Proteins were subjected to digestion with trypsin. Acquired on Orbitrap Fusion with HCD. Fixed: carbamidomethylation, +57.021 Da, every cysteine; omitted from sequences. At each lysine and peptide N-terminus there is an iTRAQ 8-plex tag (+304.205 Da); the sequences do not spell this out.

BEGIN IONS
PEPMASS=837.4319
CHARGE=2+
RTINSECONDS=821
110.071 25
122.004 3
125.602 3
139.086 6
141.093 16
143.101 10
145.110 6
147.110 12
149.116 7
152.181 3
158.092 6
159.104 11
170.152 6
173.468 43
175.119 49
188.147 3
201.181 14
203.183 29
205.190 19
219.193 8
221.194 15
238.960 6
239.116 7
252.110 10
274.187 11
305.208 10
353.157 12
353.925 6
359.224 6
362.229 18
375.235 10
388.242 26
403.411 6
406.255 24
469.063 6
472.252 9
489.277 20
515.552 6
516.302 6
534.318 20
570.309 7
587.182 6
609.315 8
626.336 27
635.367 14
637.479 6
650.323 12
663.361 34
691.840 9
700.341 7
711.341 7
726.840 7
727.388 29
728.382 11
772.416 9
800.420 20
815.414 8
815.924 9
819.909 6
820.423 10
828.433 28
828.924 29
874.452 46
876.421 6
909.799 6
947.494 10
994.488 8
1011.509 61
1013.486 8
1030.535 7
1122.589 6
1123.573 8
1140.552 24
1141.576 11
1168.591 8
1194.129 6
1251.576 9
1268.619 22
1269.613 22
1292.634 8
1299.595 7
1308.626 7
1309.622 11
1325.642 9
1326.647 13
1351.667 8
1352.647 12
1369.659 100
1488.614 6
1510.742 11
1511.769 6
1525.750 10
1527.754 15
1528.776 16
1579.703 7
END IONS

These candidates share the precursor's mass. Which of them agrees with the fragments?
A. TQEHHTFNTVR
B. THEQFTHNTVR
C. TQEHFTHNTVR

The answer is C.

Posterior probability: 99%
Annotated peaks: 175.119 y(1), 274.187 y(2), 375.235 y(3), 489.277 y(4), 626.336 y(5), 727.388 y(6), 874.452 y(7), 1011.509 y(8), 1140.552 y(9), 1268.619 y(10), 406.255 b(1), 534.318 b(2), 663.361 b(3), 800.420 b(4), 947.494 b(5), 650.323 b(8) 2+, 158.092 y(1)-NH3, 472.252 y(4)-NH3, 609.315 y(5)-NH3, 994.488 y(8)-NH3, 1251.576 y(10)-NH3, 691.840 b(9)-H2O 2+, 635.367 a(3), 828.433 p-H2O 2+, 828.924 p-NH3 2+, 239.116 TH internal, 252.110 HN internal, 353.157 THN internal, 110.071 immonium H, 1269.613 y(10) M+1